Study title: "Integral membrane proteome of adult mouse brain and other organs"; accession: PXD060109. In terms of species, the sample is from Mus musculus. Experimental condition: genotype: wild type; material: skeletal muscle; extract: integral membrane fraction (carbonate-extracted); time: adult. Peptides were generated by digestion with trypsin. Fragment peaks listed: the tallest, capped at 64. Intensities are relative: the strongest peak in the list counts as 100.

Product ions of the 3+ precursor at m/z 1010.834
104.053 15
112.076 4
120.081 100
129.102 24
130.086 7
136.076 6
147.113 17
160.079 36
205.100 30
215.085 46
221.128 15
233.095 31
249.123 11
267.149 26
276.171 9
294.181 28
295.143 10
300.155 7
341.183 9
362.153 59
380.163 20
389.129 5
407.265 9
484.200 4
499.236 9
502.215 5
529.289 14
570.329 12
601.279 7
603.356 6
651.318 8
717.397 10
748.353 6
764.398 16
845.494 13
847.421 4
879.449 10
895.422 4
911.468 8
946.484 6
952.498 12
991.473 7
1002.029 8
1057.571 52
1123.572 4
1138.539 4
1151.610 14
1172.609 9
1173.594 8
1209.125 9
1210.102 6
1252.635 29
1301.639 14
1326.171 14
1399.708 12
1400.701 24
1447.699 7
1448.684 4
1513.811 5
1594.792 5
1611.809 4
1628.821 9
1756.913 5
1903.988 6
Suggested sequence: MTFFSDGELVFKDIVEDPDKFYIFK
Match confidence: almost certain
PTMs: none; Formula: C145H208N28O41S; Intensity explained: 83%; Bonds covered: 19 of 24; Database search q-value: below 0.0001; Protein: Sarcalumenin (Srl, Q7TQ48); Protein positions: 357-381; Protein's organism: Mus musculus; Neutral mass: 3029.480 Da; Order not fixed by the main ion series: M1-T2, G7-L9, D13-I14, P18-D19
Annotated peaks:
120.08  F immonium
362.15  b3-H2O
1057.57  y8
215.09  b2-H2O
233.10  b2
205.10  a2
1252.64  y21 2+
294.18  y2
267.15  internal FF-CO
1400.70  y11
129.10  y1-H2O
380.16  b3
147.11  y1
764.40  internal PDKFYI
221.13  internal TF-CO
104.05  M immonium
1326.17  y22 2+
1151.61  y19 2+
529.29  y8 2+
1301.64  y10
845.49  y6
570.33  y4
952.50  y15 2+
1399.71  y23 2+
249.12  internal TF
295.14  internal FF
717.40  y5
1172.61  y9
1209.13  y20 2+
276.17  y2-H2O
1628.82  y13
407.27  y3
341.18  internal PDK
651.32  y10 2+
1002.03  y16 2+
130.09  y1-NH3
300.16  internal GEL
1903.99  y15
136.08  Y immonium
1756.91  y14
389.13  internal SDGE
1611.81  y13-NH3